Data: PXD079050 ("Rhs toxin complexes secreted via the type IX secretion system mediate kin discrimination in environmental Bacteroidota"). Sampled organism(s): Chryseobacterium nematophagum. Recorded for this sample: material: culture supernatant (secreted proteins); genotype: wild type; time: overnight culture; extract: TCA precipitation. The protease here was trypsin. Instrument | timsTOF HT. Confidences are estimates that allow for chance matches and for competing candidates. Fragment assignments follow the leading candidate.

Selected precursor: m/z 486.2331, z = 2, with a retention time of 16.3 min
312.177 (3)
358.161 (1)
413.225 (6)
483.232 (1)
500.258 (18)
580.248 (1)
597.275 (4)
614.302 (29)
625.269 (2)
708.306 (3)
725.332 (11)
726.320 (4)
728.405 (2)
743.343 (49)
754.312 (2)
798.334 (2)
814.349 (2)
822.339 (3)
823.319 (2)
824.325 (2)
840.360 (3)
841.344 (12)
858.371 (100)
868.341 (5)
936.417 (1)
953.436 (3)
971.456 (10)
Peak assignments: y2 = 312.177, y3 = 413.225, y4 = 500.258, y5 = 614.302, y6 = 743.343, y7 = 858.371, b3 = 358.161, y4-NH3 = 483.232, y5-NH3 = 597.275, y6-H2O = 725.332, y6-NH3 = 726.320, y7-H2O = 840.360, y7-NH3 = 841.344, precursor = 971.456
Sequence: IDENSTHR
Reliability: 99%
Next best: none
Chemical formula: C38H62N14O16 | Theoretical neutral mass: 970.4468 Da | Error: +5.0 ppm | Intensity explained: 89% | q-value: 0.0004 | Protein's organism: Chryseobacterium nematophagum